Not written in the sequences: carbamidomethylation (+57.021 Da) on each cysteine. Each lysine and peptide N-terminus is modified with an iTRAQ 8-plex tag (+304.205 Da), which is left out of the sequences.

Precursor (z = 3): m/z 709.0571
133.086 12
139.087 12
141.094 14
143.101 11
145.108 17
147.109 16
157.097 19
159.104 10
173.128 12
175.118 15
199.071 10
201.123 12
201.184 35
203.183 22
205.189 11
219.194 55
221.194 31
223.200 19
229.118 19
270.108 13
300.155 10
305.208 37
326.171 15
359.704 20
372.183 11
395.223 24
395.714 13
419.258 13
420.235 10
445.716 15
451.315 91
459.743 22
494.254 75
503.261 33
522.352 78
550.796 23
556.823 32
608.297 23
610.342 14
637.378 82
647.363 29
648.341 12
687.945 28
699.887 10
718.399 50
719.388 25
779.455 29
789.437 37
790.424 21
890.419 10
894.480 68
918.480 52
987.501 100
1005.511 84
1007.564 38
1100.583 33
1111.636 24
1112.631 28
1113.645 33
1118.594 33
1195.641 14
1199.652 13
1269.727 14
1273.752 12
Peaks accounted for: 173.128 is int. SI-CO | 201.123 is int. SI | 229.118 is int. LD | 300.155 is int. LDA | 419.258 is b(1) | 451.315 is y(1) | 522.352 is y(2) | 637.378 is y(3) | 647.363 is b(3) | 718.399 is b(4) | 779.455 is y(5) | 789.437 is b(5) | 894.480 is y(6) | 918.480 is b(6) | 987.501 is b(7)-H2O | 1005.511 is b(7) | 1007.564 is y(7) | 1100.583 is b(8)-H2O | 1118.594 is b(8)
Proposed peptide: NLDAAQ[Deamidated]SILDAADAK
Probability: 0.98
Formula: C77[13C]14H153N23[15N]2O32 | Theoretical neutral mass: 2124.1524 Da | Precursor error: -1.4 ppm | Cleavages seen: 12 of 14 | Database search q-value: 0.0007 | Protein: Uncharacterized protein (PTTT1_LOCUS31578, A0A8J9SZH8) | Location: 74-88 | Neutral mass: 2124.149 Da | Residues the ladder does not order: L2-D3

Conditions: The sample was prepared from Phaeodactylum tricornutum. Recorded for this sample: material: cells. The digestion used trypsin. Instrument for these spectra: LTQ Orbitrap Velos.